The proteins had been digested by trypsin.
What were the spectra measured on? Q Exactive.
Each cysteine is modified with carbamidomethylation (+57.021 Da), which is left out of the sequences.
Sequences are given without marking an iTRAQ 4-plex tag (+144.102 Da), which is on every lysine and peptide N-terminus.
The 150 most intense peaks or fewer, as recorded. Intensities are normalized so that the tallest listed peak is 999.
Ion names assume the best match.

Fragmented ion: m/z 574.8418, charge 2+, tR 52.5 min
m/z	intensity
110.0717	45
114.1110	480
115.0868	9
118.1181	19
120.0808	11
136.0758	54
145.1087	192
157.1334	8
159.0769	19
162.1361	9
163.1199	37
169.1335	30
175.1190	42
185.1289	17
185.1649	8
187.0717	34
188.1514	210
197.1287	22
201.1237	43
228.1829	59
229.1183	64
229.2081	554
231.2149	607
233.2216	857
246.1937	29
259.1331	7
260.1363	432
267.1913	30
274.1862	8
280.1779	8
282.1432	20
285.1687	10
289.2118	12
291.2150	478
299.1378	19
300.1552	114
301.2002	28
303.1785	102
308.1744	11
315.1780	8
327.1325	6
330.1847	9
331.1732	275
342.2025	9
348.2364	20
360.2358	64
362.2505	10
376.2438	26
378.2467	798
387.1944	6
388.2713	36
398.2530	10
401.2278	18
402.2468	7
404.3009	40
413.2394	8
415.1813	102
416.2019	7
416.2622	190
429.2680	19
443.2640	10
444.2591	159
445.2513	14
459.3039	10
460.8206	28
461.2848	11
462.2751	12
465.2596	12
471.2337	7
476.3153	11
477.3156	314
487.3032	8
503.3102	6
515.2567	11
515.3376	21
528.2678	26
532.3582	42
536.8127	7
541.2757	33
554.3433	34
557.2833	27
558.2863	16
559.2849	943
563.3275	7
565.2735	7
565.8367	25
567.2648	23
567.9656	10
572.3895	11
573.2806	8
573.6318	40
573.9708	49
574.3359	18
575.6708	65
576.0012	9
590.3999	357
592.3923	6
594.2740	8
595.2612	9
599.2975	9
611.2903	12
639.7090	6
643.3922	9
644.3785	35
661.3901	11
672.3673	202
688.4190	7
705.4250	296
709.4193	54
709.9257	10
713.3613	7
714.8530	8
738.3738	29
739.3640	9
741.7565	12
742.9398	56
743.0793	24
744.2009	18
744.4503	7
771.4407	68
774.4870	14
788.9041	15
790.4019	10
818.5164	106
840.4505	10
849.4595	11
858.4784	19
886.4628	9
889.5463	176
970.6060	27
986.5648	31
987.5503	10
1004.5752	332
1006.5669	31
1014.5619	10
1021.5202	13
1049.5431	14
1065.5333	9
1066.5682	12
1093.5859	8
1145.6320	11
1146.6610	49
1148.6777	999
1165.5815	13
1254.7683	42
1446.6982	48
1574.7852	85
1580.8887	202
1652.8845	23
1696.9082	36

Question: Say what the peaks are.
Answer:
  291.2150 y1
  378.2467 y2
  477.3156 y3
  590.3999 y4
  705.4250 y5
  818.5164 y6
  889.5463 y7
  260.1363 b1
  331.1732 b2
  444.2591 b3
  559.2849 b4
  672.3673 b5
  771.4407 b6
  858.4784 b7
  274.1862 y1-17
  360.2358 y2-18
  459.3039 y3-18
  572.3895 y4-18
  541.2757 b4-18
  840.4505 b7-18
  303.1785 a2
  416.2622 a3
  644.3785 a5
  565.8367 p-18^2
  1148.6777 p
  157.1334 int. AL-28
  185.1289 int. AL
  201.1237 int. LD-28
  229.1183 int. LD
  300.1552 int. ALD
  342.2025 int. LDL
  413.2394 int. ALDL
  145.1087 cleaved tag
  114.1110 reporter

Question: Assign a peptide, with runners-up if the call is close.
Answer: DALDLVSK
Est. probability: 0.99
Likely co-fragmented peptide: YYAGRPVIEQIK [z=3] - y2 404.3009, b2 471.2337, y3 532.3582, b4 599.2975, y5 774.4870, y7 970.6060, y10 1254.7683